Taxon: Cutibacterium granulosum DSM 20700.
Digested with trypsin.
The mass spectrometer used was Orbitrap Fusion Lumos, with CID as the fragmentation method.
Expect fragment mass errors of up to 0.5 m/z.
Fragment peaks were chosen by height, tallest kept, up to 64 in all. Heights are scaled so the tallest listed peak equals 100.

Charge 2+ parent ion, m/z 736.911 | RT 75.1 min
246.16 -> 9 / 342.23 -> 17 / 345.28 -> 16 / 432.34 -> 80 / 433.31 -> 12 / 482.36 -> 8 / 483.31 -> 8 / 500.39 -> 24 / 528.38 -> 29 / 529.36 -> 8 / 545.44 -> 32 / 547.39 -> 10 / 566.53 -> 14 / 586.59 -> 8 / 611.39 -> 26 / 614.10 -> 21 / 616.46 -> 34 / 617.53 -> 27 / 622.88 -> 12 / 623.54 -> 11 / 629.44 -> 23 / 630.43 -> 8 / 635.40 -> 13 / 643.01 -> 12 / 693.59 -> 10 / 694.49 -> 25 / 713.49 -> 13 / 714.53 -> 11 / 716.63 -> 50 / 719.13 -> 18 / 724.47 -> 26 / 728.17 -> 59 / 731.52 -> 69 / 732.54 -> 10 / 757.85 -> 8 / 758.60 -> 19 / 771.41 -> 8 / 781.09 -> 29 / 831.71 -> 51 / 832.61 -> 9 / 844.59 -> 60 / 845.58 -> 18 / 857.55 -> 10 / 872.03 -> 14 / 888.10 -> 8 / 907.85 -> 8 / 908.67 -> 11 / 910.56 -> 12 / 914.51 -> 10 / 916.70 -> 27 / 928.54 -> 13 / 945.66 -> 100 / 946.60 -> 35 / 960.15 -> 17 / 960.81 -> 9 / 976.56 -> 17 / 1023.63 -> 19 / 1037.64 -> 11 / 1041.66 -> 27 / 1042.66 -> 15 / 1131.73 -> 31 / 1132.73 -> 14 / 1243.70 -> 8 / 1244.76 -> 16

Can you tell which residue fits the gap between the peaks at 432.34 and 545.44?
The gap is 113.10, which matches leucine or isoleucine (L/I), residue mass 113.08.

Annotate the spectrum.
246.16 is y2, 342.23 is b3, 345.28 is y3, 432.34 is y4, 433.31 is y4 isotope, 500.39 is a4, 528.38 is b4, 529.36 is b4 isotope, 545.44 is y5, 566.53 is y10++, 611.39 is b5-H2O, 616.46 is y6, 629.44 is b5, 630.43 is b5 isotope, 713.49 is y7-H2O, 724.47 is b6-H2O, 728.17 is p-H2O++, 731.52 is y7, 732.54 is y7 isotope, 844.59 is y8, 845.58 is y8 isotope, 857.55 is b7, 910.56 is b8-H2O, 928.54 is b8, 945.66 is y9, 946.60 is y9 isotope, 1023.63 is b9-H2O, 1041.66 is b9, 1042.66 is b9 isotope, 1131.73 is y10, 1132.73 is y10 isotope, 1244.76 is y11

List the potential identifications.
LDLWTIDALSVAR
Reliability: secure, 99%

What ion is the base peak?
The peak at m/z 945.66 is the ion y9, which here means the last 9 residues (TIDALSVAR), charge 1+.